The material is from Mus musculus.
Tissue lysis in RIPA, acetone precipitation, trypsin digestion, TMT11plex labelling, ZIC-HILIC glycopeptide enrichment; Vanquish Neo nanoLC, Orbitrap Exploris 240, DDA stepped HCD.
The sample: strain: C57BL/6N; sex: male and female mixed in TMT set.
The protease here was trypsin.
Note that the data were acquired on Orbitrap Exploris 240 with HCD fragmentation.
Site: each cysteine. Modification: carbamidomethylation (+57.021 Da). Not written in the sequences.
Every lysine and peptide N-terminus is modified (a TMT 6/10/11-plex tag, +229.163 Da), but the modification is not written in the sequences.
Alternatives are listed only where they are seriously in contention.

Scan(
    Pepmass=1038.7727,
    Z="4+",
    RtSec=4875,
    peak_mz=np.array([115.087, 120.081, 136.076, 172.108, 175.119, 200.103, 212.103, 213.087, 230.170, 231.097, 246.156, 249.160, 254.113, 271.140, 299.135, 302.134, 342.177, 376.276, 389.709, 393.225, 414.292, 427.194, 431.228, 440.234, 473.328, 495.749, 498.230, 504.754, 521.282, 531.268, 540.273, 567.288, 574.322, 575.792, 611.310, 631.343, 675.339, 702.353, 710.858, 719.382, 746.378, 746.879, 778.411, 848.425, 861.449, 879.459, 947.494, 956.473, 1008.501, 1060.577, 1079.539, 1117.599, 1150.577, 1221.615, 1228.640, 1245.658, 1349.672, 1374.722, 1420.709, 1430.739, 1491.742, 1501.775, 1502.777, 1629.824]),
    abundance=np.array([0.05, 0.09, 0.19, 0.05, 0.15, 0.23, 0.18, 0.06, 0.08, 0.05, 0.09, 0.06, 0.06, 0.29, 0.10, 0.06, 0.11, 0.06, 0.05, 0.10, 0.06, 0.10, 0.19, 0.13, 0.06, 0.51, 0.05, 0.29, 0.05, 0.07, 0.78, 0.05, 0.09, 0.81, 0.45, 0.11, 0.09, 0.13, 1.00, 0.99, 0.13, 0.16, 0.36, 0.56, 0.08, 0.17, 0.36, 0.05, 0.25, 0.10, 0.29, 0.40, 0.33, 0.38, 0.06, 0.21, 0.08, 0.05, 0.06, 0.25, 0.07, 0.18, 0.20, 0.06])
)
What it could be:
#1 ALCGFTEAAAQAAYLVGVSDPNSQAGQQGLVEPTQFAR (0.99)
Modifications: only the fixed ones; Precursor mass error: +0.8 ppm; Protein match: Talin-1 (Tln1, P26039); Precursor neutral mass: 4151.062 Da
Explained peaks: y1 at 175.119; y2 at 246.156; y3 at 393.225; y4 at 521.282; y6 at 719.382; y7 at 848.425; y8 at 947.494; y9 at 1060.577; y10 at 1117.599; y11 at 1245.658; y13 at 1430.739; y14 at 1501.775; y15 at 1629.824; b2 at 414.292; b3 at 574.322; b4 at 631.343; b5 at 778.411; b6 at 879.459; b7 at 1008.501; b8 at 1079.539; b9 at 1150.577; b10 at 1221.615; b11 at 1349.672; b12 at 1420.709; b13 at 1491.742; y6-NH3 at 702.353; y11-NH3 at 1228.640; b6-H2O at 861.449; int AQ-CO at 172.108; int AQ at 200.103; int PN at 212.103; int DP at 213.087; int TE at 231.097; int AAQ at 271.140; int PNS at 299.135; int TEA at 302.134; int AAAQ at 342.177; int PNSQ at 427.194; int PNSQA at 498.230; imm F at 120.081; imm Y at 136.076; cleaved tag at 230.170; y14 isotope at 1502.777